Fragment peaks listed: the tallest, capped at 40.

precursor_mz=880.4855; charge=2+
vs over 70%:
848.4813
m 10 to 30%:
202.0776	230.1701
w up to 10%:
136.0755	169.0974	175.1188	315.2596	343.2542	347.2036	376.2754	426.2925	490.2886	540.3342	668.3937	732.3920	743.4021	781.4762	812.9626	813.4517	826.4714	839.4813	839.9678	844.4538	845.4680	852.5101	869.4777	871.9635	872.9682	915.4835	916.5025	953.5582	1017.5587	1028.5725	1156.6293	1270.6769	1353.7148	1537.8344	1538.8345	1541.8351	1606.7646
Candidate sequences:
#1 [TMT6plex]-LM[Oxidation]NQIATPAVETAR (prob. 99%)
Elemental formula: C72[13C]4H131N20[15N]O24S
Calculated monoisotopic mass: 1758.9501 Da
Mass error: +3.6 ppm
Intensity explained: 72%
Bond coverage: 9 of 13
Order taken from the database: P8-E11, T12-A13
Peaks accounted for:
175.12,y1
347.20,y3
743.40,y7
844.45,y8
915.48,y9
1028.57,y10
1156.63,y11
1270.68,y12
343.25,b1
490.29,b2
732.39,b4
845.47,b5
916.50,b6
1017.56,b7
1353.71,y13-CH4SO
426.29,b2-CH4SO
540.33,b3-CH4SO
668.39,b4-CH4SO
781.48,b5-CH4SO
852.51,b6-CH4SO
953.56,b7-CH4SO
315.26,a1
848.48,precursor-CH4SO^2+
871.96,precursor-NH3^2+
230.17,cleaved tag

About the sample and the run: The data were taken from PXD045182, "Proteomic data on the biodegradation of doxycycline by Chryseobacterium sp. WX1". The sample is from Chryseobacterium sp. P567. The sample: strain: WX1; material: cells; time: 24 h; medium: doxycycline degradation medium. The protease used was trypsin. Fragmentation by HCD; spectra measured on Orbitrap Exploris 480.